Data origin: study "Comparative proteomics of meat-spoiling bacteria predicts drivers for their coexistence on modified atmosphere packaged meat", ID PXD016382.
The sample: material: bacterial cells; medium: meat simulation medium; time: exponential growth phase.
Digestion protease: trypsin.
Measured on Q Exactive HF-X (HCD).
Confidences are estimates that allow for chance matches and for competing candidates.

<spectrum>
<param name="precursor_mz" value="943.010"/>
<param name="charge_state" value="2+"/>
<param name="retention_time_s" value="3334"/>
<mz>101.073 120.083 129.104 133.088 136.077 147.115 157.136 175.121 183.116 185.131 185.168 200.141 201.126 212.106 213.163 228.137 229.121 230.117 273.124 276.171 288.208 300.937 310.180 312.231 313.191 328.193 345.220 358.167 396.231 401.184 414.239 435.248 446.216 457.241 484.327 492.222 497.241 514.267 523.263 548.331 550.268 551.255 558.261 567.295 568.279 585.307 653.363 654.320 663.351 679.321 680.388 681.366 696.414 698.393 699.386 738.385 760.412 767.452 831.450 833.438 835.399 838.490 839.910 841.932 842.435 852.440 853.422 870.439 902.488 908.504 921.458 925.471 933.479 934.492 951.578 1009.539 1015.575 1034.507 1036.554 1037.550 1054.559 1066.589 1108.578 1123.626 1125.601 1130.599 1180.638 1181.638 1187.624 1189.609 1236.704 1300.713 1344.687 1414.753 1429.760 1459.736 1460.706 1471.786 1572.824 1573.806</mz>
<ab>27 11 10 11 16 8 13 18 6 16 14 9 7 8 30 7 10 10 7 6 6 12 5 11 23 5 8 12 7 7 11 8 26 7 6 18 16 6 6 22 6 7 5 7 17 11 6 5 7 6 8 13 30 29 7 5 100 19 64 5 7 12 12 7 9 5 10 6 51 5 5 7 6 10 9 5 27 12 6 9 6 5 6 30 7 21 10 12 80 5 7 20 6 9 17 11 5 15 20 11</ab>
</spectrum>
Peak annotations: 175.121 = y1 +R, 288.208 = y2 +I, 435.248 = y3 +M[Oxidation], 548.331 = y4 +L, 760.412 = y6 +PD, 831.450 = y7 +A, 902.488 = y8 +A, 1015.575 = y9 +L, 1130.599 = y10 +D, 1187.624 = y11 +G, 1300.713 = y12 +L, 1414.753 = y13 +N, 1471.786 = y14 +G, 1572.824 = y15 +T, 185.131 = b2 +AL, 313.191 = b3 +Q, 414.239 = b4 +T, 585.307 = b6 +GN, 698.393 = b7 +L, 870.439 = b9 +GD, 1054.559 = b11 +LA, 1125.601 = b12 +A, 484.327 = y4-CH4SO, 696.414 = y6-CH4SO, 767.452 = y7-CH4SO, 838.490 = y8-CH4SO, 951.578 = y9-CH4SO, 1123.626 = y11-CH4SO, 1236.704 = y12-CH4SO, 842.435 = y16-NH3++, 396.231 = b4-H2O, 567.295 = b6-H2O, 568.279 = b6-NH3, 680.388 = b7-H2O, 681.366 = b7-NH3, 738.385 = b8-NH3, 853.422 = b9-NH3, 1036.554 = b11-H2O, 1108.578 = b12-NH3, 157.136 = a2, 934.492 = p-NH3++, 200.141 = int. NL-CO, 201.126 = int. DL-CO, 212.106 = int. QT-H2O, 228.137 = int. NL, 229.121 = int. DL, 230.117 = int. QT, 273.124 = int. TGN, 401.184 = int. QTGN, 101.073 = imm Q
Best candidate: ALQTGNLGDLAAPDLM[Oxidation]IR
Probability correct: 99%
Modifications: oxidation on M16
Formula: C80H137N23O27S
Theoretical neutral mass: 1883.9775 Da
Intensity explained: 66%
Backbone bonds with an ion: 15 of 17
Organism: Leuconostoc gelidum
Observed mass: 1884.005 Da
Residues whose order the peaks leave open: A1-L2, P13-D14